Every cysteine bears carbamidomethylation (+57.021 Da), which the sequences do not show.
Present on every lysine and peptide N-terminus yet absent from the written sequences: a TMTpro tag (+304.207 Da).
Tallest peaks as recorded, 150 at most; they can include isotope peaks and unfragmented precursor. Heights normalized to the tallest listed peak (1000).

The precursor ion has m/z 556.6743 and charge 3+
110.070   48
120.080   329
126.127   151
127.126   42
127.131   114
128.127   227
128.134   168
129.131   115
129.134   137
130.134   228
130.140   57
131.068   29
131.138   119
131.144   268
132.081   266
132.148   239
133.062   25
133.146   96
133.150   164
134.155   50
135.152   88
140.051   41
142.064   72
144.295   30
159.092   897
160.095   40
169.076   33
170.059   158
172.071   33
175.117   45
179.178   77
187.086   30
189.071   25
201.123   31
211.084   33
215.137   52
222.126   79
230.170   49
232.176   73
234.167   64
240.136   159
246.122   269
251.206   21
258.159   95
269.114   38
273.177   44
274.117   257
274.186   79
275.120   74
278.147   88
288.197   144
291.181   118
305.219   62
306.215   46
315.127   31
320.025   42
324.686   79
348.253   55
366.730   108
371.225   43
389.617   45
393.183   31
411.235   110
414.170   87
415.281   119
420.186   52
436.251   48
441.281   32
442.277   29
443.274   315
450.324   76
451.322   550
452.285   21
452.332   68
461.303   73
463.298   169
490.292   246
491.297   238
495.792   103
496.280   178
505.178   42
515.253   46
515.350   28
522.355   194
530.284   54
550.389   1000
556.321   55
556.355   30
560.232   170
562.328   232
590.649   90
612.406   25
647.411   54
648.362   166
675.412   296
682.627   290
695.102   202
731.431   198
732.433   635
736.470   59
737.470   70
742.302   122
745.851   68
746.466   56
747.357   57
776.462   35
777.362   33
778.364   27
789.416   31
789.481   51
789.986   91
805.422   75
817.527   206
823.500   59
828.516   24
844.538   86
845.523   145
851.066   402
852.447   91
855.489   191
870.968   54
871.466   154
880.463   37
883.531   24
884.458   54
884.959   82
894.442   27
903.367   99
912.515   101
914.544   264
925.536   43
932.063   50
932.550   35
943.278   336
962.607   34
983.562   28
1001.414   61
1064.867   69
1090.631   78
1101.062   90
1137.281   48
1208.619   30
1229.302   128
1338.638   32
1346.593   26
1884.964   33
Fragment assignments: 126.127 [reporter], 127.126 [reporter], 127.131 [reporter], 128.127 [reporter], 128.134 [reporter], 129.131 [reporter], 129.134 [reporter], 130.134 [reporter], 130.140 [reporter], 131.138 [reporter], 131.144 [reporter], 132.148 [reporter], 133.146 [reporter], 133.150 [reporter], 134.155 [reporter], 135.152 [reporter], 159.092 [immonium W], 160.095 [immonium W isotope], 451.322 [y1+], 463.298 [a1+], 550.389 [y2+], 562.328 [b2+], 647.411 [a3+], 675.412 [b3+], 732.433 [b4+], 736.470 [y3+], 817.527 [a5+], 823.500 [y4+], 845.523 [b5+], 914.544 [b6-H2O+], 932.550 [b6+]
Possible identities:
1) WALGISWVK (confidence 99%)
PTMs: only the fixed ones; Precursor error: -2.7 ppm; Intensity explained: 40%; Backbone bonds with an ion: 7 of 8; Protein's organism: Homo sapiens

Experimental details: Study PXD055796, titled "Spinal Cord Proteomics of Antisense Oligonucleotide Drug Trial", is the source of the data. The material is from Homo sapiens. Sample conditions: run type: fraction series; material: spinal cord tissue; extract: high-pH reversed-phase peptide fraction; fraction: 57. Protease used: trypsin. The instrument in this experiment was Orbitrap Astral; ions were fragmented by HCD.